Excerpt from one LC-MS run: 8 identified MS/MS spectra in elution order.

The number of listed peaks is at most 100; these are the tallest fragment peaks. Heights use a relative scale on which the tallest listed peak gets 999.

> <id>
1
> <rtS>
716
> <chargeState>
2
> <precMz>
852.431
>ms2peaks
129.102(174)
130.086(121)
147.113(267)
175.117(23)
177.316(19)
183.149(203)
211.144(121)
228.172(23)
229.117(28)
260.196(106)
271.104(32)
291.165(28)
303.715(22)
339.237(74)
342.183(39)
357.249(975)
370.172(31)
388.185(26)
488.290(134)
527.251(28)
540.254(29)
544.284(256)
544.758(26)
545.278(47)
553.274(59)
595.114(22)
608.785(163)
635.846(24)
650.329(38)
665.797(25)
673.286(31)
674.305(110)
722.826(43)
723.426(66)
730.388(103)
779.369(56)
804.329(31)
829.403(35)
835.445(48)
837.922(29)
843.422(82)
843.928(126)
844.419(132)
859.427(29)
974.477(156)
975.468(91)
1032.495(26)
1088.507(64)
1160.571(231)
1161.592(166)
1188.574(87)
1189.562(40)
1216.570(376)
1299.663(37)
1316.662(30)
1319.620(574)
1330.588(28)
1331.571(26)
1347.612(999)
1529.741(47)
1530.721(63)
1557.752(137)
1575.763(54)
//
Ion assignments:
- 147.113: y1+ +K
- 260.196: y2+ +L
- 357.249: y3+ +P
- 488.290: y4+ +M
- 730.388: y7+ +GGQ
- 859.427: y8+ +E
- 1160.571: y11+ +PGF
- 1316.662: y12+ +R
- 388.185: b5+
- 544.284: b6+ +R
- 974.477: b10+
- 1088.507: b12+ +GG
- 544.758: b12++
- 1216.570: b13+ +Q
- 608.785: b13++
- 1347.612: b14+ +M
- 674.305: b14++
- 722.826: b15++ +P
- 1557.752: b16+ +L
- 779.369: b16++
- 129.102: y1-H2O+
- 130.086: y1-NH3+
- 339.237: y3-H2O+
- 1299.663: y12-NH3+
- 650.329: y12-NH3++
- 271.104: b4-H2O+
- 370.172: b5-H2O+
- 527.251: b6-NH3+
- 1330.588: b14-NH3+
- 665.797: b14-NH3++
- 1188.574: a13+
- 1319.620: a14+
- 1529.741: a16+
- 843.422: prec-H2O++
- 843.928: prec-NH3++
- 183.149: internal PL-CO
- 211.144: internal PL
- 342.183: internal MPL
Top candidate: SGGSVRPGFEGGQMPLK [99%]

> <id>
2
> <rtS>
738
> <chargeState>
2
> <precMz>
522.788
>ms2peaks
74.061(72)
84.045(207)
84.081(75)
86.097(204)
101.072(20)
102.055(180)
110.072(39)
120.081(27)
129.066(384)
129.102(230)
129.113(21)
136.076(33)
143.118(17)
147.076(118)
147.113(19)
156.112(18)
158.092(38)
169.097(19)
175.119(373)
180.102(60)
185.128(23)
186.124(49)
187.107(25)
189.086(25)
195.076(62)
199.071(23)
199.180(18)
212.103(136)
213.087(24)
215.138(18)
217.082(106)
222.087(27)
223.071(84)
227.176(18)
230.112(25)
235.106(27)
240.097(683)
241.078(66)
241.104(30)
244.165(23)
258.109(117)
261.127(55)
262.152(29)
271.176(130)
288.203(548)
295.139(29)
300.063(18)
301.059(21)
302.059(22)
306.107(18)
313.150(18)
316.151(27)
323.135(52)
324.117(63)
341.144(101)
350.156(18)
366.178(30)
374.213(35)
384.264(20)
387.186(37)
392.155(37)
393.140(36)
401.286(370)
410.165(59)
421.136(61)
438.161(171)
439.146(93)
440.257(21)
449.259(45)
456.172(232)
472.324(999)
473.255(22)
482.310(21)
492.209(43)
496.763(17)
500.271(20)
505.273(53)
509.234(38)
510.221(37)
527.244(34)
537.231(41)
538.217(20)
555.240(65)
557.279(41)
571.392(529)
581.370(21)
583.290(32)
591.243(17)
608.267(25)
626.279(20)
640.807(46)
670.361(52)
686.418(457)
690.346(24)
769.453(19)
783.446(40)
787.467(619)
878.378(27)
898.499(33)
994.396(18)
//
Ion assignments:
- 175.119: y1+ +R
- 288.203: y2+ +I
- 401.286: y3+ +I
- 472.324: y4+ +A
- 571.392: y5+ +V
- 686.418: y6+ +D
- 787.467: y7+ +T
- 258.109: b2+ +EQ
- 158.092: y1-NH3+
- 271.176: y2-NH3+
- 384.264: y3-NH3+
- 769.453: y7-H2O+
- 898.499: y8-NH3+
- 449.259: y8-H2O++
- 240.097: b2-H2O+
- 341.144: b3-H2O+
- 456.172: b4-H2O+
- 555.240: b5-H2O+
- 626.279: b6-H2O+
- 102.055: a1+
- 230.112: a2+
- 185.128: internal AI
- 189.086: internal TD-CO
- 199.071: internal TD-H2O
- 199.180: internal II-CO
- 217.082: internal TD
- 227.176: internal II
- 316.151: internal TDV
- 387.186: internal TDVA
- 74.061: imm. T
- 84.045: imm. E-H2O
- 86.097: imm. L/I
- 101.072: imm. Q
- 129.113: imm. R
Top candidate: EQTDVAIIR [99%]

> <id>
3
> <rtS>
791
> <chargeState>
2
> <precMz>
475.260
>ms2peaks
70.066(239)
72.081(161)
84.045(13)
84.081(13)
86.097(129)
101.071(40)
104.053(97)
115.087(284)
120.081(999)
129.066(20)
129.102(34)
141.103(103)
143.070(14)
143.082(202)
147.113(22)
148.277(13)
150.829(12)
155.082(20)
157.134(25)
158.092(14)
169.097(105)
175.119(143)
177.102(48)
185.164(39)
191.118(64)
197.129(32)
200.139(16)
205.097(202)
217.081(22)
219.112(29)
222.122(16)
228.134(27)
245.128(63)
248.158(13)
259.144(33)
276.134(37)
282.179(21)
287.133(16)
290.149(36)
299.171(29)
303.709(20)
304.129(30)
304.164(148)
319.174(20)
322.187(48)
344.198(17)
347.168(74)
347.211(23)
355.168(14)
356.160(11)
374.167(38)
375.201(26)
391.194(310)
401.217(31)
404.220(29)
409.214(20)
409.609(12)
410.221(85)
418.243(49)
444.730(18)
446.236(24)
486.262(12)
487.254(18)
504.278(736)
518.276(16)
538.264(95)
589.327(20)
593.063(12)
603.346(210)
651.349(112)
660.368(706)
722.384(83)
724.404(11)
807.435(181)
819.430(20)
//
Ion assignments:
- 175.119: y1+ +R
- 304.164: y2+ +E
- 391.194: y3+ +S
- 504.278: y4+ +I
- 603.346: y5+ +V
- 660.368: y6+ +G
- 807.435: y7+ +F
- 404.220: y7++
- 143.082: b2+ +AA
- 290.149: b3+ +F
- 347.168: b4+ +G
- 446.236: b5+ +V
- 158.092: y1-NH3+
- 287.133: y2-NH3+
- 374.167: y3-NH3+
- 486.262: y4-H2O+
- 487.254: y4-NH3+
- 115.087: a2+
- 319.174: a4+
- 418.243: a5+
- 177.102: internal FG-CO
- 191.118: internal AF-CO
- 205.097: internal FG
- 217.081: internal SE
- 219.112: internal AF
- 276.134: internal AFG
- 375.201: internal AFGV
- 72.081: imm. V
- 84.045: imm. E-H2O
- 86.097: imm. L/I
- 120.081: imm. F
Top candidate: AAFGVISER [99%]

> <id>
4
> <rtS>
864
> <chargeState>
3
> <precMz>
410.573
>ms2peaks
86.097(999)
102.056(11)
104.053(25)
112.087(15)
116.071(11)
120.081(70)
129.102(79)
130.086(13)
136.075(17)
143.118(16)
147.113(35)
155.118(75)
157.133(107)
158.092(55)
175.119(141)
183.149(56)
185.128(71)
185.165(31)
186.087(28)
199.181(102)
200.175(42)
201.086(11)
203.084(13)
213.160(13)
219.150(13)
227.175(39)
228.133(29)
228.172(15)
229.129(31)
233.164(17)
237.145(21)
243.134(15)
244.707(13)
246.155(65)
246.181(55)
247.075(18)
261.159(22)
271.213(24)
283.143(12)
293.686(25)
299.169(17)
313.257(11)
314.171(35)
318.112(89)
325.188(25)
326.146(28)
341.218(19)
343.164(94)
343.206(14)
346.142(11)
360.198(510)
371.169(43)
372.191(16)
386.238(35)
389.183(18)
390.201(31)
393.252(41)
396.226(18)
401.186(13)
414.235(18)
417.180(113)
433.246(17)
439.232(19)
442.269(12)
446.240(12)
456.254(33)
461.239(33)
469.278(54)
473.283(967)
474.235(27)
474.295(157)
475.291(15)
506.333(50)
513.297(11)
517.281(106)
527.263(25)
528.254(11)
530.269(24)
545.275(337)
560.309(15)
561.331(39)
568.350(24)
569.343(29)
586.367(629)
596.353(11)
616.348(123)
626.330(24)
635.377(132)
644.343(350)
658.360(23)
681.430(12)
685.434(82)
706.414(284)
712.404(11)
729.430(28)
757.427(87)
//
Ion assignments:
- 175.119: y1+ +R
- 246.155: y2+ +A
- 360.198: y3+ +N
- 473.283: y4+ +L
- 237.145: y4++
- 586.367: y5+ +L
- 293.686: y5++
- 685.434: y6+ +V
- 228.172: b2+ +KV
- 474.235: b4+ +DM
- 545.275: b5+ +A
- 644.343: b6+ +V
- 757.427: b7+ +L
- 158.092: y1-NH3+
- 229.129: y2-NH3+
- 456.254: y4-NH3+
- 569.343: y5-NH3+
- 325.188: b3-H2O+
- 527.263: b5-H2O+
- 528.254: b5-NH3+
- 626.330: b6-H2O+
- 200.175: a2+
- 446.240: a4+
- 517.281: a5+
- 616.348: a6+
- 729.430: a7+
- 185.165: internal VL-CO
- 186.087: internal NA
- 199.181: internal LL-CO
- 203.084: internal MA
- 213.160: internal VL
- 227.175: internal LL
- 228.133: internal LN
- 247.075: internal DM
- 299.169: internal LNA
- 318.112: internal DMA
- 341.218: internal LLN
- 346.142: internal VDM
- 417.180: internal VDMA
- 86.097: imm. L/I
- 104.053: imm. M
- 112.087: imm. R-NH3
Top candidate: KVDMAVLLNAR [99%]

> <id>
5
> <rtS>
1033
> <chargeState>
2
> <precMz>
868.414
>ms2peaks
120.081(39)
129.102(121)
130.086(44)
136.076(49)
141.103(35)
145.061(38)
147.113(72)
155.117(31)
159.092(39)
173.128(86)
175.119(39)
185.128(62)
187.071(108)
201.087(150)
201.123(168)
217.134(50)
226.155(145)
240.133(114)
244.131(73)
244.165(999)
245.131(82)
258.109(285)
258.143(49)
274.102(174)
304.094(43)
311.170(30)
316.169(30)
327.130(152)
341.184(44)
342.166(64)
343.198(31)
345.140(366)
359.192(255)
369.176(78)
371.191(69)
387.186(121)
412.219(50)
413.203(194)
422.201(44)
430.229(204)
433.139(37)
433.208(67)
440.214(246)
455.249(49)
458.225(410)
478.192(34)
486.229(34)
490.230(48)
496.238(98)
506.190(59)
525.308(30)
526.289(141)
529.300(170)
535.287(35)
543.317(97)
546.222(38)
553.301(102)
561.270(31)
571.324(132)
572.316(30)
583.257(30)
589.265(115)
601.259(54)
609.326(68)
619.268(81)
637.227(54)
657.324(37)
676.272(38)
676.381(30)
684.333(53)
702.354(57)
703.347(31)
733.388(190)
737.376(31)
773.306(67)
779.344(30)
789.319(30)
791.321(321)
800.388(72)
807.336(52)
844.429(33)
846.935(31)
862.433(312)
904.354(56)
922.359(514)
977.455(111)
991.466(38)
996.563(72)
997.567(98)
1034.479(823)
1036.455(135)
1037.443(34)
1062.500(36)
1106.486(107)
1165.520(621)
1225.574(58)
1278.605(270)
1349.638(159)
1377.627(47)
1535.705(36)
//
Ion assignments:
- 147.113: y1+ +K
- 244.165: y2+ +P
- 359.192: y3+ +D
- 529.300: y5+ +GI
- 733.388: y7+ +GF
- 862.433: y8+ +E
- 977.455: y9+ +D
- 1034.479: y10+ +G
- 1165.520: y11+ +M
- 583.257: y11++
- 1278.605: y12+ +L
- 1349.638: y13+ +A
- 1535.705: y15+ +GE
- 201.123: b2+ +LS
- 258.143: b3+ +G
- 387.186: b4+ +E
- 458.225: b5+ +A
- 702.354: b7+ +LM
- 1377.627: b14+
- 129.102: y1-H2O+
- 130.086: y1-NH3+
- 226.155: y2-H2O+
- 341.184: y3-H2O+
- 342.166: y3-NH3+
- 455.249: y4-NH3+
- 844.429: y8-H2O+
- 240.133: b3-H2O+
- 369.176: b4-H2O+
- 440.214: b5-H2O+
- 553.301: b6-H2O+
- 684.333: b7-H2O+
- 173.128: a2+
- 430.229: a5+
- 145.061: internal SG
- 185.128: internal AL
- 187.071: internal GE
- 201.087: internal EA
- 245.131: internal LM
- 258.109: internal GEA
- 274.102: internal SGE
- 304.094: internal MGD
- 316.169: internal ALM
- 345.140: internal SGEA
- 371.191: internal GEAL
- 433.139: internal MGDE
- 433.208: internal FGID
- 120.081: imm. F
Top candidate: LSGEALMGDEGFGIDPK [99%]

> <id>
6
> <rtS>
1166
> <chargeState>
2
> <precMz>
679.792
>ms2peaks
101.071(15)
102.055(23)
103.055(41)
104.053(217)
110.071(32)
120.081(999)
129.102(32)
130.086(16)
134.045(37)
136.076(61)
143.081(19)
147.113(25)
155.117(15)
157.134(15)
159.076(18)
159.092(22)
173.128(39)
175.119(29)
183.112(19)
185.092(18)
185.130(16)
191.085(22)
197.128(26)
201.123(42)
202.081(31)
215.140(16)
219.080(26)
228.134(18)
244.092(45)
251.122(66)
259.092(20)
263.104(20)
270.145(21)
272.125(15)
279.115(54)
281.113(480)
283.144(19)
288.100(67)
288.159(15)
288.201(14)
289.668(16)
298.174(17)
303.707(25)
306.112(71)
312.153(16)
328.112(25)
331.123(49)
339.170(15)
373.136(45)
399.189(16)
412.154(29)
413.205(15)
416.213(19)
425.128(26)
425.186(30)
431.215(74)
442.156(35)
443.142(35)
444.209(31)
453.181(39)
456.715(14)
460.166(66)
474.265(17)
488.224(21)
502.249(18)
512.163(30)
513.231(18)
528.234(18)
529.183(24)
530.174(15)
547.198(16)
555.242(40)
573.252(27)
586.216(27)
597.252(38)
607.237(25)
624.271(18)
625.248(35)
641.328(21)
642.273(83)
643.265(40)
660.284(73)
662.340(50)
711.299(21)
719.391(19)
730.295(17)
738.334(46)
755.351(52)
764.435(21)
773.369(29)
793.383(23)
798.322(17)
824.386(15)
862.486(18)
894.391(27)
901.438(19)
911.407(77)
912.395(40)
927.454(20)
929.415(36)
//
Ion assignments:
- 134.045: y1+ +D
- 281.113: y2+ +F
- 412.154: y3+ +M
- 586.216: y5+ +SS
- 201.123: b2+ +IS
- 444.209: b4+ +NE
- 573.252: b5+ +E
- 660.284: b6+ +S
- 773.369: b7+ +I
- 263.104: y2-H2O+
- 183.112: b2-H2O+
- 555.242: b5-H2O+
- 642.273: b6-H2O+
- 755.351: b7-H2O+
- 929.415: b9-H2O+
- 173.128: a2+
- 416.213: a4+
- 191.085: internal SM-CO
- 202.081: internal SN
- 219.080: internal SM
- 244.092: internal NE
- 251.122: internal MF-CO
- 259.092: internal EE
- 279.115: internal MF
- 288.100: internal SSM-H2O
- 306.112: internal SSM
- 331.123: internal SNE
- 373.136: internal NEE
- 453.181: internal SSMF
- 460.166: internal SNEE
- 102.055: imm. E
- 104.053: imm. M
- 120.081: imm. F
Top candidate: ISNEESISSMFD [95%]

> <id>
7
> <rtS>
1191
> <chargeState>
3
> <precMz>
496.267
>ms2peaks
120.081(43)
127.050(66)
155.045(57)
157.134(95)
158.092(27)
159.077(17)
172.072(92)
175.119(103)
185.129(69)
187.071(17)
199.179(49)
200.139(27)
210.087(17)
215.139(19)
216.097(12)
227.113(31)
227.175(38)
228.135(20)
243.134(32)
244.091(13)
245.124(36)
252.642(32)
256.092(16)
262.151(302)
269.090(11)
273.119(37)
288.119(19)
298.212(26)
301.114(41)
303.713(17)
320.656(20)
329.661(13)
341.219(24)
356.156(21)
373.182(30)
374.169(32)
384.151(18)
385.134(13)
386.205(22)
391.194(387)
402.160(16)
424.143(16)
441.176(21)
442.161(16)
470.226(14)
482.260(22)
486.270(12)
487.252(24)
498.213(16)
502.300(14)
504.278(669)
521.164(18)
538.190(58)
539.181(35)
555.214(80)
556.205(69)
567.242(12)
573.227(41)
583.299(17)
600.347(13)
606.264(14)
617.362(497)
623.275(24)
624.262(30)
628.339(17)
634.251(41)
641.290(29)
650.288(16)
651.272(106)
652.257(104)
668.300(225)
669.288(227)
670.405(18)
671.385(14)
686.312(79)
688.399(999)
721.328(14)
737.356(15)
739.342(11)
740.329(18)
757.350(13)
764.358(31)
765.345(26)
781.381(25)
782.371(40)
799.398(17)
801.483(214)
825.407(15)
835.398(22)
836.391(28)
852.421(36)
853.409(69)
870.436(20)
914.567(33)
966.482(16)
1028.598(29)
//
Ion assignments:
- 175.119: y1+ +R
- 262.151: y2+ +S
- 391.194: y3+ +E
- 504.278: y4+ +L
- 252.642: y4++
- 617.362: y5+ +L
- 688.399: y6+ +A
- 801.483: y7+ +L
- 914.567: y8+ +L
- 172.072: b2+ +GN
- 273.119: b3+ +T
- 573.227: b6+ +GEN
- 686.312: b7+ +L
- 799.398: b8+ +L
- 870.436: b9+ +A
- 158.092: y1-NH3+
- 373.182: y3-H2O+
- 374.169: y3-NH3+
- 486.270: y4-H2O+
- 487.252: y4-NH3+
- 155.045: b2-NH3+
- 256.092: b3-NH3+
- 441.176: b5-H2O+
- 442.161: b5-NH3+
- 555.214: b6-H2O+
- 556.205: b6-NH3+
- 668.300: b7-H2O+
- 669.288: b7-NH3+
- 781.381: b8-H2O+
- 782.371: b8-NH3+
- 852.421: b9-H2O+
- 853.409: b9-NH3+
- 966.482: b10-NH3+
- 245.124: a3+
- 157.134: internal LA-CO
- 159.077: internal TG
- 185.129: internal LA
- 187.071: internal GE
- 199.179: internal LL-CO
- 200.139: internal NL-CO
- 215.139: internal LE-CO
- 216.097: internal NT
- 227.175: internal LL
- 228.135: internal NL
- 243.134: internal LE
- 244.091: internal EN
- 288.119: internal TGE
- 298.212: internal LLA
- 301.114: internal GEN
- 341.219: internal NLL
- 402.160: internal NTGE
Top candidate: GNTGENLLALLESR [98%]

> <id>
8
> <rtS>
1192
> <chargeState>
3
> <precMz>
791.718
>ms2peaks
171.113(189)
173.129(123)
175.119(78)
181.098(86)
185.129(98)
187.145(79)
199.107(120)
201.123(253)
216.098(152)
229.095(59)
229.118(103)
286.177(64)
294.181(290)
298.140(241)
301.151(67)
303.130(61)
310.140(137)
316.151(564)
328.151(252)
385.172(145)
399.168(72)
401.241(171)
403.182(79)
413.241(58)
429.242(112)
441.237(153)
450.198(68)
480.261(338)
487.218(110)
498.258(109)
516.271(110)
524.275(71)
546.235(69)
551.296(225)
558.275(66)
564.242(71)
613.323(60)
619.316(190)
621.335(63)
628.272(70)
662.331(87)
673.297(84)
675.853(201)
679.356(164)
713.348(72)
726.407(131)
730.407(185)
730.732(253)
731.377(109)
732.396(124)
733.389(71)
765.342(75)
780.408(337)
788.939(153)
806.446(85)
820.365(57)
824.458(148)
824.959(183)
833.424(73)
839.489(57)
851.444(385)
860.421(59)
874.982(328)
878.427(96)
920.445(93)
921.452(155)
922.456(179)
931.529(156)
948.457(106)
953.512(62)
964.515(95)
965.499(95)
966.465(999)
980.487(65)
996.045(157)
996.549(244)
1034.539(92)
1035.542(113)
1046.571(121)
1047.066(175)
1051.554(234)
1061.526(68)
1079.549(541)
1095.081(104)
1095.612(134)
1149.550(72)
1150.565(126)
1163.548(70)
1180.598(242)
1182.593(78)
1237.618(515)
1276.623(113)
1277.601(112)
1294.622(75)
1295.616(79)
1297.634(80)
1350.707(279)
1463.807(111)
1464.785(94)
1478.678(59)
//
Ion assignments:
- 294.181: y2+ +FK
- 480.261: y3+ +W
- 551.296: y4+ +A
- 679.356: y5+ +Q
- 780.408: y6+ +T
- 851.444: y7+ +A
- 966.465: y8+ +D
- 1079.549: y9+ +L
- 1180.598: y10+ +T
- 1294.622: y11+ +N
- 201.123: b2+ +LS
- 316.151: b3+ +D
- 429.242: b4+ +L
- 516.271: b5+ +S
- 878.427: b8+ +SQF
- 662.331: y5-NH3+
- 833.424: y7-H2O+
- 948.457: y8-H2O+
- 1061.526: y9-H2O+
- 1276.623: y11-H2O+
- 1277.601: y11-NH3+
- 1478.678: y13-NH3+
- 920.445: y16-H2O++
- 298.140: b3-H2O+
- 498.258: b5-H2O+
- 713.348: b7-H2O+
- 860.421: b8-H2O+
- 173.129: a2+
- 401.241: a4+
- 216.098: internal SQ
- 229.095: internal NN
- 229.118: internal DL
- 301.151: internal ATQ
- 303.130: internal SSQ
- 403.182: internal SDLS
- 450.198: internal SSQF
- 1295.616: y11+ isotope
Top candidate: LSDLSSQFSNNTLDATQAWFK [99%]

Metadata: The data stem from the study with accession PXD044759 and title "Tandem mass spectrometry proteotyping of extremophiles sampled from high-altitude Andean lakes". Cells grown in liquid culture; proteins loaded on SP3 beads, reduced, alkylated and trypsin-digested; peptides analysed by shotgun LC-MS/MS on a Q Exactive HF. Sample conditions: organism: unclassified Chromatiaceae bacterium; strain: isolate SS13; material: cells. Protein digestion was performed with trypsin. Instrument for these spectra: Q Exactive HF.